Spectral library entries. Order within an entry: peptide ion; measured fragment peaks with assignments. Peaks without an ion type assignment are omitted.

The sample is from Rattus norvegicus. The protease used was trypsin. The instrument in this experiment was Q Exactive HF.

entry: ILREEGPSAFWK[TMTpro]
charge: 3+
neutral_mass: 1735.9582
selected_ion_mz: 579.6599
| M/Z | norm. int. [%] | label |
| --- | --- | --- |
| 451.320 | 100 | y1 |
| 120.081 | 87 | imm F |
| 637.400 | 74 | y2 |
| 925.510 | 63 | y5-NH3 |
| 159.092 | 54 | imm W |
| 953.506 | 51 | b9 |
| 1072.580 | 48 | a10 |
| 620.373 | 26 | y2-NH3 |
| 1100.575 | 25 | b10 |
| 698.384 | 24 | b6 |
| 864.458 | 23 | b8-H2O |
| 882.468 | 21 | b8 |
| 784.469 | 14 | y3 |
| 641.362 | 12 | b5 |
| 305.215 | 10 | whole tag |
| 854.473 | 8 | a8 |
| 935.494 | 6 | b9-H2O |
| 681.355 | 5 | b6-NH3 |
| 199.181 | 4 | a2 |
Conf.: 99%

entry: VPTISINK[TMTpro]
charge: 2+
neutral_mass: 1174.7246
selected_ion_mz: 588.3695
| M/Z | norm. int. [%] | label |
| --- | --- | --- |
| 765.479 | 100 | y4 |
| 565.363 | 88 | y2 |
| 678.447 | 36 | y3 |
| 451.320 | 30 | y1 |
| 298.176 | 29 | b3 |
| 199.108 | 29 | PT internal |
| 878.563 | 27 | y5 |
| 197.129 | 24 | b2 |
| 181.097 | 23 | PT-H2O internal |
| 979.611 | 22 | y6 |
| 169.134 | 22 | a2 |
| 280.166 | 19 | b3-H2O |
| 294.181 | 15 | PTI-H2O internal |
| 399.224 | 12 | PTIS internal |
| 171.113 | 11 | PT-CO internal |
| 187.144 | 10 | TI-CO internal |
| 312.192 | 9 | PTI internal |
| 383.265 | 9 | a4 |
| 305.215 | 8 | whole tag |
| 538.836 | 7 | y7²⁺ |
| 548.337 | 6 | y2-NH3 |
| 480.282 | 6 | b5-H2O |
| 748.452 | 6 | y4-NH3 |
| 173.129 | 6 | IS-CO internal |
| 201.123 | 6 | IS internal |
| 747.469 | 5 | y4-H2O |
| 498.292 | 5 | b5 |
| 411.261 | 5 | b4 |
| 284.161 | 5 | TIS-H2O internal |
| 215.139 | 4 | TI internal |
| 302.171 | 4 | TIS internal |
Conf.: 99%